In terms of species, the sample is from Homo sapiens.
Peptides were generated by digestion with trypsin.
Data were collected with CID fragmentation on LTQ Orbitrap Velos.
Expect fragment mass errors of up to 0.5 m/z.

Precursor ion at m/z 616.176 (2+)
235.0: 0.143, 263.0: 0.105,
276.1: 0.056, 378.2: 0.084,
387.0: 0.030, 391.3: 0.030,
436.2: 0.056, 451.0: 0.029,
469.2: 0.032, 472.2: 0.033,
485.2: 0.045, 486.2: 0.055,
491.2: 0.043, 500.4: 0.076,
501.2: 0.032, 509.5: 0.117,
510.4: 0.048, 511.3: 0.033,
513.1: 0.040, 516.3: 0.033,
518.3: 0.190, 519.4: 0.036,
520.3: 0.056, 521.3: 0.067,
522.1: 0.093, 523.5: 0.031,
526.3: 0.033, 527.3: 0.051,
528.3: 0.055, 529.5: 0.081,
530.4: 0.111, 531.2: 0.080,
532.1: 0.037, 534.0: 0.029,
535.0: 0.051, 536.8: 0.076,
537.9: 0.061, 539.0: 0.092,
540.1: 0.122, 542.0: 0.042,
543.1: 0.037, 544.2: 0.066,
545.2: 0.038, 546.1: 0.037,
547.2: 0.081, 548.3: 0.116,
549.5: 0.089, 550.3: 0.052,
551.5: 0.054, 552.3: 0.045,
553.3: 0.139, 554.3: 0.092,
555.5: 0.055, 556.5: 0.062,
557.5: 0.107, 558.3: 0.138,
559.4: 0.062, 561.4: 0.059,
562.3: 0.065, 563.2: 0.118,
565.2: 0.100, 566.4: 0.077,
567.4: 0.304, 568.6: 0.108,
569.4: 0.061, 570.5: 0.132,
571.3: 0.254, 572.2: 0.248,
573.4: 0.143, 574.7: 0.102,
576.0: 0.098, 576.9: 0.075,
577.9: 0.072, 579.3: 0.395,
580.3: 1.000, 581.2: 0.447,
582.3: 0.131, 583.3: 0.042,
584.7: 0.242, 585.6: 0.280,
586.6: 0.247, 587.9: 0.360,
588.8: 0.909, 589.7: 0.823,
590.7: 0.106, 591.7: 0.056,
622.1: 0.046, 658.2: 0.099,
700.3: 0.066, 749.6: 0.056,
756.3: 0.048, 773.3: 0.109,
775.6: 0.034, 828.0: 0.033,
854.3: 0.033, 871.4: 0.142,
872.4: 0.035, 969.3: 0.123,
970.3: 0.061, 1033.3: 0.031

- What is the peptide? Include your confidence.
  DFDS[+79.9663]S[+79.9663]EDEK
Match confidence: very strong

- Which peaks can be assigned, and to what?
  a2: 235.0
b2: 263.0
y2: 276.1
b3: 378.2
y3: 391.3
y4: 520.3
prec-H3PO4++: 567.4
y6-H3PO4: 756.3
y6: 854.3
y7-H3PO4: 871.4
y7-H3PO4 13C: 872.4
y7: 969.3
y7 13C: 970.3

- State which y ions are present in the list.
  y2, y3, y4, y6 and y7.